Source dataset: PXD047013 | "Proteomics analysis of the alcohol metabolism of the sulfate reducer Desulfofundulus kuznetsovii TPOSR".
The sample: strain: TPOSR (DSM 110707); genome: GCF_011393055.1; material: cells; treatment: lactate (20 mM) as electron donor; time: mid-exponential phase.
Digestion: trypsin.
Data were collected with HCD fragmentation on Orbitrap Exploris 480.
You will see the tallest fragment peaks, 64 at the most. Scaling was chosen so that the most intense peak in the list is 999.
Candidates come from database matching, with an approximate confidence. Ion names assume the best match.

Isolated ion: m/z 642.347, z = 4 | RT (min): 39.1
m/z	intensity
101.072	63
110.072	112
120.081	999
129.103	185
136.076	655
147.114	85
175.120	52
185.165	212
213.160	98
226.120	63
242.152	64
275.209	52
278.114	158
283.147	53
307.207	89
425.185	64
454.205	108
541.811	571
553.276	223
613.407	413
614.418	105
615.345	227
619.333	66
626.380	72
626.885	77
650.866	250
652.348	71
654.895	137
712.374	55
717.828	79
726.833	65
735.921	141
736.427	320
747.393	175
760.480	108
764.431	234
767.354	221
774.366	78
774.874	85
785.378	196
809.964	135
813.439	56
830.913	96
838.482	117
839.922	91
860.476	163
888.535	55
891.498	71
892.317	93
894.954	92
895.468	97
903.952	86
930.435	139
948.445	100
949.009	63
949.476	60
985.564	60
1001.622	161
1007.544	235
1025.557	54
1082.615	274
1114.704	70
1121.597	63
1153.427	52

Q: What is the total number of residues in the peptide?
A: A total of 21 residues.

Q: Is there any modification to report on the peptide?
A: No reportable modification.

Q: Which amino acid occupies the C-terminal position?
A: The residue is lysine (K).

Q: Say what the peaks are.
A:
* 147.114 = y1
* 275.209 = y2
* 613.407 = y5
* 307.207 = y5++
* 760.480 = y6
* 888.535 = y7
* 1001.622 = y8
* 1114.704 = y9
* 626.380 = y10++
* 654.895 = y11++
* 736.427 = y12++
* 809.964 = y13++
* 891.498 = y14++
* 949.009 = y15++
* 785.378 = b7
* 948.445 = b8
* 726.833 = b12++
* 839.922 = b14++
* 903.952 = b15++
* 129.103 = y1-H2O
* 454.205 = b4-H2O
* 553.276 = b5-H2O
* 652.348 = b6-H2O
* 930.435 = b8-H2O
* 717.828 = b12-H2O++
* 774.366 = b13-H2O++
* 774.874 = b13-NH3++
* 830.913 = b14-H2O++
* 894.954 = b15-H2O++
* 226.120 = internal PQ
* 242.152 = internal LQ
* 101.072 = imm(Q)
* 110.072 = imm(H)
* 120.081 = imm(F)
* 136.076 = imm(Y)
* 626.885 = y10++ M+1

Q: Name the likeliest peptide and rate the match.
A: EADRVVDYFYGHILQFPQLKK
Est. probability: 0.99

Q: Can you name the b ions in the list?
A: b7, b8, b12, b14 and b15.

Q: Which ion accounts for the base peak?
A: m/z 120.081: imm(F), the immonium ion of phenylalanine.

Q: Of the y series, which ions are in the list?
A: y1, y2, y5, y6, y7, y8, y9, y10, y11, y12, y13, y14 and y15.

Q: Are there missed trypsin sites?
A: Yes; the enzyme missed 2, after R4 and K20.